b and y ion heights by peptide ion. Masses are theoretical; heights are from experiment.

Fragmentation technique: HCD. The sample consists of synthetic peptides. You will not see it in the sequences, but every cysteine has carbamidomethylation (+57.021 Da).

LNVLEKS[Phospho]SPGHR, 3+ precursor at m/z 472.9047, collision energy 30
	175.12 : 999 = y1
	228.13 : 999 = b2
	233.63 : 140 = y4²⁺
	312.18 : 120 = y2
	327.20 : 280 = b3
	424.69 : 320 = y7²⁺
	466.25 : 929 = y4
	489.21 : 230 = y8²⁺
	545.76 : 619 = y9²⁺
	595.29 : 410 = y10²⁺
	652.31 : 340 = y11²⁺
	720.28 : 240 = y6
	848.38 : 230 = y7

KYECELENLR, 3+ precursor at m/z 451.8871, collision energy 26
	175.12 : 120 = y1
	288.20 : 70 = y2
	292.17 : 50 = b2
	322.69 : 30 = y5²⁺
	355.64 : 30 = b5²⁺
	402.25 : 430 = y3
	421.21 : 130 = b3
	531.29 : 999 = y4
	581.24 : 190 = b4
	644.37 : 290 = y5
	710.28 : 549 = b5
	773.42 : 20 = y6
	823.37 : 90 = b6

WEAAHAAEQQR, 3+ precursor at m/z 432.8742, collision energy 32
	175.12 : 130 = y1
	216.12 : 10 = y3²⁺
	298.13 : 30 = b5²⁺
	303.18 : 80 = y2
	316.13 : 40 = b2
	420.21 : 589 = y7²⁺
	431.24 : 200 = y3
	455.73 : 160 = y8²⁺
	491.25 : 130 = y9²⁺
	555.77 : 330 = y10²⁺
	560.28 : 300 = y4
	631.32 : 779 = y5
	702.35 : 999 = y6
	839.41 : 140 = y7
	910.45 : 40 = y8

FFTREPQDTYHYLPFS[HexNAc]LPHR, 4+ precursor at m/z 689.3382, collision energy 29
	175.12 : 110 = y1
	205.12 : 100 = y3²⁺
	295.14 : 20 = b2
	409.23 : 500 = y3
	522.31 : 70 = y4
	561.76 : 30 = b9²⁺
	566.94 : 20 = b13³⁺
	681.34 : 70 = b5
	711.83 : 749 = b11²⁺
	793.36 : 939 = b12²⁺
	849.90 : 999 = b13²⁺
	971.96 : 70 = b15²⁺
	1021.47 : 140 = b8
	1122.52 : 30 = b9
	1285.58 : 160 = b10

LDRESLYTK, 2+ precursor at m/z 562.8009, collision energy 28
	147.11 : 599 = y1
	229.12 : 22 = b2
	248.16 : 766 = y2
	357.69 : 22 = b6²⁺
	385.22 : 44 = b3
	411.22 : 166 = y3
	439.22 : 22 = b7²⁺
	448.75 : 366 = y7²⁺
	489.75 : 78 = b8²⁺
	514.26 : 44 = b4
	601.29 : 111 = b5
	611.34 : 55 = y5
	714.38 : 633 = b6
	740.38 : 44 = y6
	877.44 : 999 = b7
	896.48 : 22 = y7
	978.49 : 455 = b8

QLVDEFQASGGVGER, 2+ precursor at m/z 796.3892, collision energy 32
	175.12 : 190 = y1
	242.15 : 539 = b2
	304.16 : 30 = y2
	341.22 : 300 = b3
	361.18 : 250 = y3
	456.25 : 60 = b4
	460.25 : 60 = y4
	504.25 : 20 = y10²⁺
	517.27 : 110 = y5
	574.29 : 370 = y6
	585.29 : 60 = b5
	661.33 : 749 = y7
	732.36 : 999 = b6
	860.41 : 789 = b7
	1007.49 : 739 = y10
	1136.53 : 380 = y11
	1251.56 : 869 = y12
	1350.63 : 709 = y13
	1463.71 : 40 = y14

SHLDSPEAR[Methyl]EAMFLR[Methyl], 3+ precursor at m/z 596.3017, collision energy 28
	189.13 : 40 = y1
	225.10 : 390 = b2
	338.18 : 100 = b3
	453.21 : 20 = b4
	511.28 : 190 = y8²⁺
	540.24 : 20 = b5
	624.33 : 70 = y10²⁺
	667.85 : 370 = y11²⁺
	725.36 : 470 = y12²⁺
	766.34 : 30 = b7
	780.41 : 20 = y6
	781.90 : 999 = y13²⁺
	799.89 : 30 = b14²⁺